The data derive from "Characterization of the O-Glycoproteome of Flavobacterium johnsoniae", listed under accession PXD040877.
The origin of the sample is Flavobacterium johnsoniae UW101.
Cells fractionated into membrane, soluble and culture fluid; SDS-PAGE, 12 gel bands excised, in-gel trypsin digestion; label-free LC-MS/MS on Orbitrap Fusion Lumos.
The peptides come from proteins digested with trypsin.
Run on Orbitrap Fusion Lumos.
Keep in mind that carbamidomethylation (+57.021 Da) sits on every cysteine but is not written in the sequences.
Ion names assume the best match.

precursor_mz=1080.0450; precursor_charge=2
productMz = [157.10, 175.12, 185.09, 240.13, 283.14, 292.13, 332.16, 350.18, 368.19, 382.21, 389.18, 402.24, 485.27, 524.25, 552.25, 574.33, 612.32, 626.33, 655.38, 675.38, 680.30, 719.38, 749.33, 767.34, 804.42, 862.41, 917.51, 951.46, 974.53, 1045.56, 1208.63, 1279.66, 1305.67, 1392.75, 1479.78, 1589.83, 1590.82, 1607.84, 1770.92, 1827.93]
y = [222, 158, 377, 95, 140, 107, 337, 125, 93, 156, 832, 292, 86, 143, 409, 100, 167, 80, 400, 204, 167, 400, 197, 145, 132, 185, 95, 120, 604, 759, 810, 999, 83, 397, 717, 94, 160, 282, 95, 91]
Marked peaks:
- y1 +R, 175.12
- y5, 574.33
- y6 +T, 675.38
- y7 +E, 804.42
- y8 +L, 917.51
- y9 +G, 974.53
- y10 +A, 1045.56
- y11 +Y, 1208.63
- y12 +A, 1279.66
- y13 +L, 1392.75
- y14 +S, 1479.78
- y15 +Q, 1607.84
- y16 +Y, 1770.92
- y17 +G, 1827.93
- b2 +(+26)-SA, 185.09
- b3 +F, 332.16
- b4 +G, 389.18
- b5 +Y, 552.25
- b6 +Q, 680.30
- b7 +S, 767.34
- b9 +LA, 951.46
- y15-H2O, 1589.83
- y15-NH3, 1590.82
- b7-H2O, 749.33
- b8-H2O, 862.41
- a2, 157.10
- a5, 524.25
- internal YQ, 292.13
Suggested sequence: (+26)-SAFGYQSLAYAGLETGVKDR
Match probability: 0.90
Precursor error: +2.8 ppm; Species: Flavobacterium johnsoniae; Stretches of unproven order: S1-A2, G16-D19